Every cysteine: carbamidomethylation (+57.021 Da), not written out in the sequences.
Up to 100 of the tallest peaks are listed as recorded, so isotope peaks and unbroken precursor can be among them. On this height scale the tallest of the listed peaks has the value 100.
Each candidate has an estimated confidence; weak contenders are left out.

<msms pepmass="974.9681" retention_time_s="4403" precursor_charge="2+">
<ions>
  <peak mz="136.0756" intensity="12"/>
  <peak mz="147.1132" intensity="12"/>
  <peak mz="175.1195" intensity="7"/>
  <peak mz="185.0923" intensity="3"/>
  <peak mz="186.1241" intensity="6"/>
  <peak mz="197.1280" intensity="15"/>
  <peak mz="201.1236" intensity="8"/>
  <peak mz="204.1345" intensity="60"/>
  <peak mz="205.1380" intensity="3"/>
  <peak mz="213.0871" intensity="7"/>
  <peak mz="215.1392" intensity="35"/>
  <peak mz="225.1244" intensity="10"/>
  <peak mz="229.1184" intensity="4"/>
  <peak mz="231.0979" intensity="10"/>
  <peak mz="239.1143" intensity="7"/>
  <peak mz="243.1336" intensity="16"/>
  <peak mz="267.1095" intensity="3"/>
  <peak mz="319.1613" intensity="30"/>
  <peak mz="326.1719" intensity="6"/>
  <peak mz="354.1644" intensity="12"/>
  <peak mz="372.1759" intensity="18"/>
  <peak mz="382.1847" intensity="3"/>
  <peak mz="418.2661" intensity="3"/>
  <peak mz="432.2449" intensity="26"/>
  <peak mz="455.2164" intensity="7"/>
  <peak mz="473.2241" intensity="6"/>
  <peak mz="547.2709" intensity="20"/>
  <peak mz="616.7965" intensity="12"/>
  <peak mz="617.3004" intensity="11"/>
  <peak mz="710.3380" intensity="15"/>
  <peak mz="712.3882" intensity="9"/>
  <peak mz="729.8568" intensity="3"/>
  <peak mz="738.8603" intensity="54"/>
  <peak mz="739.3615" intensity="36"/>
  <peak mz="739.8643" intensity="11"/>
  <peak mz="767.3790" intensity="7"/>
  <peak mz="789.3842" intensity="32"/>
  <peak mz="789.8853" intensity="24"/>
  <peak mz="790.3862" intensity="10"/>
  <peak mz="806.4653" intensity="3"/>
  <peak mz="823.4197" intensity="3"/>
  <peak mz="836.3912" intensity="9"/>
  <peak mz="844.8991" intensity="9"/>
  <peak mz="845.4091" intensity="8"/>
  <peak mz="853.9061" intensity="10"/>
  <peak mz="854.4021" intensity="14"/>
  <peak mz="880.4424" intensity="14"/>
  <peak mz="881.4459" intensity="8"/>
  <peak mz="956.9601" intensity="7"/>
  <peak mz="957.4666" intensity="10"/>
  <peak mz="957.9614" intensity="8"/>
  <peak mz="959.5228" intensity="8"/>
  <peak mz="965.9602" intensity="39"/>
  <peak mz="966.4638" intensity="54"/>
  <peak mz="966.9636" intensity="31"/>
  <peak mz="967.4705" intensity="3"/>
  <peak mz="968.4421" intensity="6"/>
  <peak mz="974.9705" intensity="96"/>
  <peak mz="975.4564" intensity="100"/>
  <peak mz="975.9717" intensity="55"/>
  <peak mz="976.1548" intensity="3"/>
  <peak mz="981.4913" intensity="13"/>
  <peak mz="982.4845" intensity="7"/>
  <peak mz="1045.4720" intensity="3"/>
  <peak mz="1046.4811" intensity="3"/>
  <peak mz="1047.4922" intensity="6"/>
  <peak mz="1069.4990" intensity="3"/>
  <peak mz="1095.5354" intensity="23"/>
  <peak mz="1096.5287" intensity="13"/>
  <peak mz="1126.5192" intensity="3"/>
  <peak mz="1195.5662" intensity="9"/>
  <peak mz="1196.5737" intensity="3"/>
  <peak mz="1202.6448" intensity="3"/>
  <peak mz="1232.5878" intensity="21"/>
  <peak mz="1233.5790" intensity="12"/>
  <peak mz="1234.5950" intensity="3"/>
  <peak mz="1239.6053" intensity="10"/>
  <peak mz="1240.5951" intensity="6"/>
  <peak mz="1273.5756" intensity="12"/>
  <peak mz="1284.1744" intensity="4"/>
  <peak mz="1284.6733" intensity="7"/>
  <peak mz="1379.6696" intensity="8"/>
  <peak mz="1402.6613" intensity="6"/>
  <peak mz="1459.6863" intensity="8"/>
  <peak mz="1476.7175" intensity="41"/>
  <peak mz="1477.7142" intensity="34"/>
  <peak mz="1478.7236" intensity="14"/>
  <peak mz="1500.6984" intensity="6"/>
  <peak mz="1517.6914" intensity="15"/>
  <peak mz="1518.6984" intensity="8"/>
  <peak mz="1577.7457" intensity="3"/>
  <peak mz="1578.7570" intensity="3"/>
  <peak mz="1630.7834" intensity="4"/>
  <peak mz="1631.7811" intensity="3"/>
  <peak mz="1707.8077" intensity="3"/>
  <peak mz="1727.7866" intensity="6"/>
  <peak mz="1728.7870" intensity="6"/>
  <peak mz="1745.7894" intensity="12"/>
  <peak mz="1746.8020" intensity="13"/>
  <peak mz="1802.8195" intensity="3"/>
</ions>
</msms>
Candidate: EIETPFHNTGLYDLDGK
Match probability: 99%
Mods: none
Formula: C87H129N21O30
Calculated monoisotopic mass: 1947.9214 Da
Mass error: +0.1 ppm
Matched intensity: 75%
Backbone bonds with an ion: 15 of 16
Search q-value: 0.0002
Neutral mass: 1947.922 Da
Interpreted peaks:
| m/z | ion |
|---|---|
| 136.0756 | Y immonium |
| 147.1132 | y(1) |
| 186.1241 | y(2)-H2O |
| 201.1236 | int DL-CO |
| 204.1345 | y(2) |
| 205.1380 | y(2)+i |
| 213.0871 | int ET-H2O |
| 215.1392 | a(2) |
| 225.1244 | b(2)-H2O |
| 229.1184 | int DL |
| 231.0979 | int ET |
| 243.1336 | b(2) |
| 319.1613 | y(3) |
| 354.1644 | b(3)-H2O |
| 372.1759 | b(3) |
| 382.1847 | int PFH |
| 432.2449 | y(4) |
| 455.2164 | b(4)-H2O |
| 473.2241 | b(4) |
| 547.2709 | y(5) |
| 616.7965 | y(11)^2 |
| 617.3004 | y(11)^2+i |
| 710.3380 | y(6) |
| 729.8568 | y(13)-H2O^2 |
| 738.8603 | y(13)^2 |
| 739.3615 | y(13)^2+i |
| 739.8643 | y(13)^2+2i |
| 789.3842 | y(14)^2 |
| 789.8853 | y(14)^2+i |
| 790.3862 | y(14)^2+2i |
| 823.4197 | y(7) |
| 836.3912 | b(7)-H2O |
| 844.8991 | y(15)-H2O^2 |
| 853.9061 | y(15)^2 |
| 854.4021 | b(7) |
| 880.4424 | y(8) |
| 881.4459 | y(8)+i |
| 965.9602 | parent-H2O^2 |
| 966.4638 | parent-NH3^2 |
| 966.9636 | parent-NH3^2+i |
| 967.4705 | parent-NH3^2+2i |
| 968.4421 | b(8) |
| 974.9705 | parent^2 |
| 981.4913 | y(9) |
| 1069.4990 | b(9) |
| 1095.5354 | y(10) |
| 1126.5192 | b(10) |
| 1232.5878 | y(11) |
| 1239.6053 | b(11) |
| 1379.6696 | y(12) |
| 1402.6613 | b(12) |
| 1459.6863 | y(13)-NH3 |
| 1476.7175 | y(13) |
| 1477.7142 | y(13)+i |
| 1478.7236 | y(13)+2i |
| 1517.6914 | b(13) |
| 1518.6984 | b(13)+i |
| 1577.7457 | y(14) |
| 1578.7570 | y(14)+i |
| 1630.7834 | b(14) |
| 1631.7811 | b(14)+i |
| 1727.7866 | b(15)-H2O |
| 1728.7870 | b(15)-H2O+i |
| 1745.7894 | b(15) |
| 1746.8020 | b(15)+i |
| 1802.8195 | b(16) |

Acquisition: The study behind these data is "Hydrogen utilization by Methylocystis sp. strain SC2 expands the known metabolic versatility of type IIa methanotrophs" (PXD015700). Organism of origin: Methylocystis hydrogenophila. Conditions of this sample: strain: SC2; material: cells. Digestion enzyme: trypsin. Acquired on Q Exactive.